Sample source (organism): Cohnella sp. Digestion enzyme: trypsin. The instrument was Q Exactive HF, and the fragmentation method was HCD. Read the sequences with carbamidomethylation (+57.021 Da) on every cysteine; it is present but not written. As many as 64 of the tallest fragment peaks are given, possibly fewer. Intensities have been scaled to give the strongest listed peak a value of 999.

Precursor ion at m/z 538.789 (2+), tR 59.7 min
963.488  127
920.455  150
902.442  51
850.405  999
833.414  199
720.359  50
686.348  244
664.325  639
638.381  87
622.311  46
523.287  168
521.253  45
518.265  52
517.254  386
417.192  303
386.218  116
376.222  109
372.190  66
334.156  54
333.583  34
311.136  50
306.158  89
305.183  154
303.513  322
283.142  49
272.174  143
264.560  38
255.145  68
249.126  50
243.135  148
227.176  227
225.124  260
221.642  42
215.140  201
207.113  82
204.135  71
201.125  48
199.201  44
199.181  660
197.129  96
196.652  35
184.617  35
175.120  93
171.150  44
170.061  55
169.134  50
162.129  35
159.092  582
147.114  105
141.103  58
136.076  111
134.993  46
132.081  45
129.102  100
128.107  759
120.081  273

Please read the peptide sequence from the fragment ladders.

The precursor appears at m/z 538.789 with charge 2+; its neutral mass is 1075.563 Da.

Here is the y series, read from the C-terminus and starting from water plus a proton (19.018):
y1 175.120: +156.102 = R
y2 272.174: +97.054 = P
y3 386.218: +114.044 = N
y4 517.254: +131.036 = M
y5 664.325: +147.071 = F
y6 850.405: +186.080 = W
y7 963.488: +113.083 = L/I
Gap from the last y ion to MH+: 113.08 = L/I

The assignment is LLWFMNPR, and calculation gives its mass as 1075.564 Da. The masses do not tell L from I, so that choice is not read from the ladders.

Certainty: high
Peak identities: 120.08 immonium F, 159.09 immonium W, 175.12 y1, 199.18 a2, 227.18 b2, 255.15 y2-17, 272.17 y2, 306.16 int(WF-28), 334.16 int(WF), 386.22 y3, 417.19 y6-17^2, 517.25 y4, 664.33 y5, 850.41 y6, 963.49 y7